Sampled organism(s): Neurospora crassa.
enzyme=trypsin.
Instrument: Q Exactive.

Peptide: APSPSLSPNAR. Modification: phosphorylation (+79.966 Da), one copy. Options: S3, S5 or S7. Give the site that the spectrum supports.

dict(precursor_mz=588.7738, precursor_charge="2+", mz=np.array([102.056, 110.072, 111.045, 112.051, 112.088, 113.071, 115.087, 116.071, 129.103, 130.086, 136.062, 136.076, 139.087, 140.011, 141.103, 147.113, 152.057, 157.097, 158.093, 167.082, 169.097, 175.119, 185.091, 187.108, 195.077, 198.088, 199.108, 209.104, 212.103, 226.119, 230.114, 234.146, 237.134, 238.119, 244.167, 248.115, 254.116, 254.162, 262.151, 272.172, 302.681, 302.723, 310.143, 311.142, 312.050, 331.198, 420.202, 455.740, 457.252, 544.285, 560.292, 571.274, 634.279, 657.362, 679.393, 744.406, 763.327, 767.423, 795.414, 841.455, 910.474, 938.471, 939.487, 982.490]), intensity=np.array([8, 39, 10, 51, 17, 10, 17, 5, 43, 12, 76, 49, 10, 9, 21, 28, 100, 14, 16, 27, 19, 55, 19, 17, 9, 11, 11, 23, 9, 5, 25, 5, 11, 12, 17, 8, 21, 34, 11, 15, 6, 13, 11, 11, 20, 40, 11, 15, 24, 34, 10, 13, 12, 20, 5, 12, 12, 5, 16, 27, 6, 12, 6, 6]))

Agreement with y7 at 744.406 and y8 at 841.455 is found for S3 but not for S5. y5 at 544.285, y6 at 657.362 and y8 at 841.455 will fit S3 but will not fit S7. The modification is on S3: APS[+79.9663]PSLSPNAR.

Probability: 99%
Ions assigned:
mz,ion
112.088,immonium R-NH3
141.103,a2
158.093,y1-NH3
169.097,b2
175.119,y1
238.119,b3-H3PO4
455.740,y9-H3PO4++
457.252,y4
544.285,y5
657.362,y6
744.406,y7
841.455,y8
910.474,y9-H3PO4